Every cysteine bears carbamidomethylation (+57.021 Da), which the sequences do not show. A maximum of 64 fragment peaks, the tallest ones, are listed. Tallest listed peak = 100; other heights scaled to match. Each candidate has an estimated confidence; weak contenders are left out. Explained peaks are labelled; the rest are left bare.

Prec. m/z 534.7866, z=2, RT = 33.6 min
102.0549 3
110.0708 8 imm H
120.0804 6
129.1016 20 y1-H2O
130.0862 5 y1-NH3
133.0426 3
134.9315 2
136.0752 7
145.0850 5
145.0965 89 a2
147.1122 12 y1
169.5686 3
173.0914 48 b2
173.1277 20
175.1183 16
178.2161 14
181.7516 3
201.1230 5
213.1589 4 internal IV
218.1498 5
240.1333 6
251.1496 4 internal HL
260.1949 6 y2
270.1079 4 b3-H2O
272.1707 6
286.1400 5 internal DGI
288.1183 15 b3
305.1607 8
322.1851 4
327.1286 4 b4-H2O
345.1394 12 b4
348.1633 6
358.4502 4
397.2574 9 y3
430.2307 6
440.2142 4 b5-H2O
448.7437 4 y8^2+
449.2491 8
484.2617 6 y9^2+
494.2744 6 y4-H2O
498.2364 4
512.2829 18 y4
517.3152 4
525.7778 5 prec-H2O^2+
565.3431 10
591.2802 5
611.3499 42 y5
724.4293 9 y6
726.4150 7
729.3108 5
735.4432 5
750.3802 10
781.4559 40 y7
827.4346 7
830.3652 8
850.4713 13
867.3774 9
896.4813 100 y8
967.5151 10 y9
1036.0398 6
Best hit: TADGIVS(+27.99)HLK [90%]
Modified residues: formylation on S7
Elemental formula: C46H77N13O16
Monoisotopic mass: 1067.5611 Da
Backbone bonds with an ion: 9 of 9
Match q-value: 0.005
From protein: Protein disulfide-isomerase A3 (PDIA3, P30101)
Measured neutral mass: 1067.559 Da
Order not shown by the fragments: none

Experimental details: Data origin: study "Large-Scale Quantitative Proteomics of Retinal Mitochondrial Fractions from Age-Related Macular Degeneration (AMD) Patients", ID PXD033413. Sample organism: Homo sapiens. Recorded for this sample: material: retinal pigment epithelium, organelle-enriched fraction; clinical group: no AMD (Minnesota Grading System stage 1). Enzyme used for proteolysis: trypsin. Recorded on Orbitrap Fusion Lumos.